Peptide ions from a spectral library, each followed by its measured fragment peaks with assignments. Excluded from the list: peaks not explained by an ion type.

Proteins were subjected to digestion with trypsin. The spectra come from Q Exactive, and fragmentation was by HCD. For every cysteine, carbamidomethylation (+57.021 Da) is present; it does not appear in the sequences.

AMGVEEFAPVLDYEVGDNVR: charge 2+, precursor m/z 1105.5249
157.097 | 4% (int GV) / 169.134 | 4% (int PV-CO) / 175.090 | 6% (a2) / 175.119 | 6% (y1) /
197.128 | 3% (int PV) / 203.085 | 9% (b2) / 229.118 | 3% (int VE) / 259.092 | 8% (int EE) /
260.106 | 17% (b3) / 286.140 | 4% (int GVE) / 288.138 | 3% (int MGV) / 331.180 | 11% (a4) /
358.161 | 3% (int VEE) / 359.175 | 7% (b4) / 388.150 | 6% (int EEF-H2O) / 388.230 | 19% (y3) /
406.161 | 6% (int EEF) / 425.239 | 4% (int PVLD) / 470.208 | 3% (b5-H2O) / 477.198 | 3% (int EEFA) /
488.218 | 4% (b5) / 560.278 | 9% (y5) / 617.257 | 5% (b6) / 659.347 | 10% (y6) /
717.344 | 3% (int PVLDYE) / 764.328 | 4% (b7) / 788.387 | 6% (y7) / 835.364 | 3% (b8) /
951.454 | 27% (y8) / 1066.479 | 11% (y9) / 1179.567 | 11% (y10) / 1278.626 | 4% (y11) /
1279.635 | 4% (y11 isotope) / 1357.681 | 3% (y12-H2O) / 1358.669 | 4% (y12-NH3) / 1375.686 | 93% (y12) /
1376.690 | 100% (y12 isotope) / 1446.725 | 25% (y13) / 1447.727 | 33% (y13 isotope) / 1593.794 | 12% (y14) /
1722.834 | 4% (y15)
Posterior probability: 99%

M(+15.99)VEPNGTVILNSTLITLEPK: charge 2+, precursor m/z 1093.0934
183.113 | 27% (b2-CH4SO) / 212.103 | 15% (int PN) / 215.139 | 8% (int TL) / 219.116 | 55% (a2) /
226.155 | 11% (y2-H2O) / 244.165 | 68% (y2) / 247.111 | 93% (b2) / 269.124 | 19% (int PNG) /
312.155 | 41% (b3-CH4SO) / 355.197 | 26% (y3-H2O) / 358.143 | 4% (b3-H2O) / 370.172 | 24% (int PNGT) /
373.208 | 11% (y3) / 376.153 | 100% (b3) / 469.240 | 20% (int PNGTV) / 580.273 | 11% (b6-CH4SO) /
582.324 | 23% (int PNGTVI) / 587.340 | 37% (y5) / 700.424 | 11% (y6) / 813.508 | 9% (y7) /
844.385 | 8% (b8) / 897.014 | 14% (y17-NH3 2+) / 905.516 | 17% (y17 2+) / 906.020 | 27% (y17 2+ isotope) /
914.554 | 6% (y8) / 1001.583 | 14% (y9) / 1115.634 | 28% (y10) / 1116.628 | 30% (y10 isotope) /
1228.715 | 41% (y11) / 1229.715 | 50% (y11 isotope) / 1341.801 | 37% (y12) / 1342.803 | 39% (y12 isotope) /
1440.872 | 18% (y13) / 1441.868 | 25% (y13 isotope) / 1598.942 | 13% (y15) / 1599.933 | 20% (y15 isotope) /
1810.034 | 28% (y17) / 1811.037 | 53% (y17 isotope)
Posterior probability: 99%

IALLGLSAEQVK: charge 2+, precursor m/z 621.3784
86.097 | 100% (imm(L/I)) / 101.071 | 2% (imm(Q)) / 102.055 | 3% (imm(E)) / 129.102 | 7% (y1-H2O) /
130.086 | 4% (y1-NH3) / 143.118 | 6% (int LG-CO) / 147.113 | 6% (y1) / 157.134 | 20% (a2) /
171.113 | 4% (int LG) / 185.129 | 57% (b2) / 199.181 | 13% (int LL-CO) / 201.124 | 3% (int LS) /
227.175 | 5% (int LL) / 246.181 | 2% (y2) / 258.108 | 3% (int EQ) / 258.145 | 2% (int GLS) /
284.197 | 5% (int LLG) / 288.120 | 2% (int SAE) / 298.212 | 29% (b3) / 329.145 | 2% (int AEQ) /
355.234 | 6% (int ALLG) / 356.229 | 2% (y3-H2O) / 357.212 | 3% (y3-NH3) / 374.239 | 5% (y3) /
416.177 | 2% (int SAEQ) / 503.281 | 3% (y4) / 574.322 | 4% (y5) / 661.354 | 13% (y6) /
774.436 | 6% (y7) / 831.457 | 37% (y8) / 944.541 | 16% (y9) / 1057.625 | 5% (y10) /
1128.662 | 3% (y11)
Posterior probability: 99%

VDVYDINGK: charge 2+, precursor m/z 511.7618
72.081 | 100% (imm(V)) / 84.081 | 10% (imm(K-NH3)) / 86.097 | 30% (imm(L/I)) / 87.056 | 2% (imm(N)) /
129.102 | 9% (y1-H2O) / 130.086 | 3% (y1-NH3) / 136.076 | 16% (imm(Y)) / 147.113 | 4% (y1) /
186.124 | 2% (y2-H2O) / 187.108 | 20% (a2) / 204.134 | 7% (y2) / 215.103 | 26% (b2) /
301.150 | 5% (y3-NH3) / 314.171 | 3% (b3) / 318.177 | 15% (y3) / 378.166 | 5% (int DVY) /
414.234 | 3% (y4-NH3) / 431.260 | 7% (y4) / 493.193 | 3% (int DVYD) / 546.288 | 9% (y5) /
692.325 | 2% (y6-NH3) / 709.350 | 14% (y6) / 808.420 | 6% (y7) / 923.447 | 5% (y8)
Posterior probability: 99%